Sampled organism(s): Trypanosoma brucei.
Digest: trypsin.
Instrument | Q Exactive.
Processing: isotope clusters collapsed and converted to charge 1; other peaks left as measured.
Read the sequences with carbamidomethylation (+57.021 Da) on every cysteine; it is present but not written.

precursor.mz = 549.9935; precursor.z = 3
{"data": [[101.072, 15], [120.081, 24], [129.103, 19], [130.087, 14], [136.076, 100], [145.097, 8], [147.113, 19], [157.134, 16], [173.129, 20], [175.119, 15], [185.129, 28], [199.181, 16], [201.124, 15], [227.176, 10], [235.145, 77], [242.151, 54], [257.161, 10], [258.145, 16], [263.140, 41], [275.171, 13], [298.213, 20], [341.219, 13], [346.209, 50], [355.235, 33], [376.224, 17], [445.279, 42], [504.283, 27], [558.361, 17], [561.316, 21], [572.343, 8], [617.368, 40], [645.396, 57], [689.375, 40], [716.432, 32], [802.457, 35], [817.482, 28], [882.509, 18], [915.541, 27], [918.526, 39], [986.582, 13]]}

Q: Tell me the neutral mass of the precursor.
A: 1646.959 Da, found by subtracting 1.00728 from the m/z and multiplying the difference by 3.

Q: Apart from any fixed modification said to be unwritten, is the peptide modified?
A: Modifications to report: none.

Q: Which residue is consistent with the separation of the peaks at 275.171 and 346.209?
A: The observed gap, 71.038, agrees with the residue mass of alanine (A), 71.037.

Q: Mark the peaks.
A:
147.113 → y1 +K
275.171 → y2 +Q
346.209 → y3 +A
445.279 → y4 +V
558.361 → y5 +L
645.396 → y6 +S
716.432 → y7 +A
817.482 → y8 +T
918.526 → y9 +T
263.140 → b2 +YV
376.224 → b3 +L
504.283 → b4 +Q
617.368 → b5 +L
129.103 → y1-H2O
130.087 → y1-NH3
257.161 → y2-H2O
258.145 → y2-NH3
235.145 → a2
173.129 → int(SL-CO)
199.181 → int(LI-CO)
201.124 → int(SL)
227.176 → int(LI)
242.151 → int(LQ)
341.219 → int(VLQ)
355.235 → int(LQL)
101.072 → imm. Q
136.076 → imm. Y

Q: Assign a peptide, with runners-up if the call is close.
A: YVLQLITTASLVAQK
P(correct): 99%
Lower-ranked matches: none found